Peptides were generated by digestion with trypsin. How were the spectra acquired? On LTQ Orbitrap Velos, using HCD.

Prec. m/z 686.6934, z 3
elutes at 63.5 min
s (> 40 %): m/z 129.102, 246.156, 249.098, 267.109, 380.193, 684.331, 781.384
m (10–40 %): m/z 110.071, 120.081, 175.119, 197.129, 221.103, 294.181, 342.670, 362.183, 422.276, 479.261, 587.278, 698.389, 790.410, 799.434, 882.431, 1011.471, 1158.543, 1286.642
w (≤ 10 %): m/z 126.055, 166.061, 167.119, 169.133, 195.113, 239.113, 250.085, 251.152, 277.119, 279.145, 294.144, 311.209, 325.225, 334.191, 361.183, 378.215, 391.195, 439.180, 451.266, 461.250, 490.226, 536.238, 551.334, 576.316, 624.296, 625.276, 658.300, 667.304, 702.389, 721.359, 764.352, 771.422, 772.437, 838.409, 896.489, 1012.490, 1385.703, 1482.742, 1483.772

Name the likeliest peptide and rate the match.
1) EHLVPPVKFETPPPEDAR: near certain, 99%

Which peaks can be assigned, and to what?
mz,ion
110.071,Imm-H
120.081,Imm-F
167.119,internal-PP-CO
169.133,internal-VP-CO
175.119,y1
195.113,internal-PP
197.129,internal-VP
239.113,a2
246.156,y2
249.098,b2-H2O
251.152,internal-HL
267.109,b2
277.119,internal-FE
294.144,y5²⁺
294.181,internal-VPP
325.225,internal-PVK
342.670,y6²⁺
361.183,y3
362.183,b3-H2O
380.193,b3
391.195,y7²⁺
422.276,internal-PPVK
439.180,internal-PPED
451.266,a4
461.250,b4-H2O
479.261,b4
490.226,y4
536.238,internal-PPPED
576.316,b5
587.278,y5
667.304,y6-NH3
684.331,y6
698.389,internal-PPVKFE
764.352,y7-NH3
772.437,b7
781.384,y7
790.410,y14²⁺
882.431,y8
896.489,y16²⁺
1011.471,y9
1158.543,y10
1286.642,y11
1385.703,y12

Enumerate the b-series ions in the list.
b2, b3, b4, b5 and b7.

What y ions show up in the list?
y1, y2, y3, y4, y5, y6, y7, y8, y9, y10, y11, y12, y14 and y16.

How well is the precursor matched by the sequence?
By calculation the m/z is 686.6933, which means an error of +0.1 ppm.